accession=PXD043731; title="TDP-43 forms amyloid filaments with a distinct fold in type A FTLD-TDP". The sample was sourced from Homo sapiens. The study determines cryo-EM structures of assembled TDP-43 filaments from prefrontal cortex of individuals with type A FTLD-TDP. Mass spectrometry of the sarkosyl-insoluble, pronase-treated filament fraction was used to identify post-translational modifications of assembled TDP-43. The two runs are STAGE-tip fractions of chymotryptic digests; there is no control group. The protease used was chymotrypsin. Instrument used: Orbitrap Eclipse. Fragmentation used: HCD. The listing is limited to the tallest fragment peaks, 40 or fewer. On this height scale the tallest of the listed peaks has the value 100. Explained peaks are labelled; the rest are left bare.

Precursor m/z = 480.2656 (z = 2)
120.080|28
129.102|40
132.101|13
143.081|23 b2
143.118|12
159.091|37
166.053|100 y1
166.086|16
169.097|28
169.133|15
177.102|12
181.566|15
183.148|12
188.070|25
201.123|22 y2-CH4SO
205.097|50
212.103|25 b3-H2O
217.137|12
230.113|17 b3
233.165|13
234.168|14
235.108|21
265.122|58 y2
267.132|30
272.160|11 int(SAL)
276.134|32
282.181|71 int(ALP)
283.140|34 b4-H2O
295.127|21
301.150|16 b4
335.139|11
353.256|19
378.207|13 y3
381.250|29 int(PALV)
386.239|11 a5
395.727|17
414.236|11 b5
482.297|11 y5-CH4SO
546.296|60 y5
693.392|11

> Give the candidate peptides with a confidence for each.
AASALPALVM[Oxidation]
Chance of being right: 0.99

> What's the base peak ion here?
That peak, m/z 166.053, is y1: the last residue (M), charge 1+.